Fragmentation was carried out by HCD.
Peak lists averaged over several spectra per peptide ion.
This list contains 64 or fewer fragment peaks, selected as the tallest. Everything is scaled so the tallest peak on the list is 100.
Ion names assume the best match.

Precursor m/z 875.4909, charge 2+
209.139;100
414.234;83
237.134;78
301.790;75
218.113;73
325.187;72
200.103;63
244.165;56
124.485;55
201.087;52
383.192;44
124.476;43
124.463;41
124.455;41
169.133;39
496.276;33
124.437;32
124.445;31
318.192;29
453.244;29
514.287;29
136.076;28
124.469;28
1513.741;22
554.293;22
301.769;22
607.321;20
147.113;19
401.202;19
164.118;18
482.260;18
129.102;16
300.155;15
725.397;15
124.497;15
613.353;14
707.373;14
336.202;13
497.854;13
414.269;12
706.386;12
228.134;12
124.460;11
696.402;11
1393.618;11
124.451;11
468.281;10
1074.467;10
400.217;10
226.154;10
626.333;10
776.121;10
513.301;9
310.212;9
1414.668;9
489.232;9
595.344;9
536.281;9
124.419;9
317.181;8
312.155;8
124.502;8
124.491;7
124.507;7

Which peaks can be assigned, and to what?
218.11 → y2+
317.18 → y3+
414.23 → y4+
513.30 → y5+
300.16 → b3+
401.20 → b4+
514.29 → b5+
613.35 → b6+
200.10 → y2-H2O+
201.09 → y2-NH3+
383.19 → b4-H2O+
496.28 → b5-H2O+
595.34 → b6-H2O+
310.21 → int(LVP)
325.19 → int(PVQ)
400.22 → int(QTAV)
453.24 → int(PVQQ)
554.29 → int(PVQQT)

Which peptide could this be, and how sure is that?
ADLTLVPVQQTAVPVQA
Posterior probability: 99%

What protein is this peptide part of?
Uncharacterized lipoprotein YbaY (ybaY, P77717), residues 146 to 162.

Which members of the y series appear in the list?
y2, y3, y4 and y5.